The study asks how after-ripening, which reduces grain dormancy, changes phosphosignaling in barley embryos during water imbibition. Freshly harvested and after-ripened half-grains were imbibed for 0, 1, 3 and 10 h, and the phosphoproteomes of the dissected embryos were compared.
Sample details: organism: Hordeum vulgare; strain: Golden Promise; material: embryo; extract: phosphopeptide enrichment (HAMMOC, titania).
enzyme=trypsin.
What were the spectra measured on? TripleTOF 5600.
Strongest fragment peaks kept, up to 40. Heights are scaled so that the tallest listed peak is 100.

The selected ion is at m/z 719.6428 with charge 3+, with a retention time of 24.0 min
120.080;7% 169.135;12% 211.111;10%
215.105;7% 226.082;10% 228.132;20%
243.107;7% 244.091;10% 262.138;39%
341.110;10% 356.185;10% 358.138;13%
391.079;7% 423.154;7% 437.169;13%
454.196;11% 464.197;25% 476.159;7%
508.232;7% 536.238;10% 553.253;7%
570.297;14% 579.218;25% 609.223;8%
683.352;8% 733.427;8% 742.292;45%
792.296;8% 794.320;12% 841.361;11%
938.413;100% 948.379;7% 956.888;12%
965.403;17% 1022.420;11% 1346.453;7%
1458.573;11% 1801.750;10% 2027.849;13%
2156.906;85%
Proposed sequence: LNQDVLQC(gsh)PVYDSDDK (0.90)
PTMs: glutathionylation on C8
Theoretical neutral mass: 2155.9038 Da
Precursor mass error: +1.3 ppm
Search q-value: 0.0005
Precursor neutral mass: 2155.907 Da
Order not fixed by the main ion series: D4-V5, L6-C8, S13-D14, D15-K16
Annotated peaks: 938.413 [y8+] | 2156.906 [parent+] | 742.292 [y6+] | 262.138 [y2+] | 464.197 [y4+] | 579.218 [y5+] | 228.132 [b2+] | 965.403 [y14++] | 570.297 [b5+] | 358.138 [int. NQD] | 956.888 [y14-NH3++] | 794.320 [y11++] | 841.361 [y7+] | 454.196 [b4-NH3+] | 1022.420 [y15++] | 211.111 [b2-NH3+] | 1801.750 [y13+] | 215.105 [int. DV] | 243.107 [int. NQ] | 553.253 [b5-NH3+]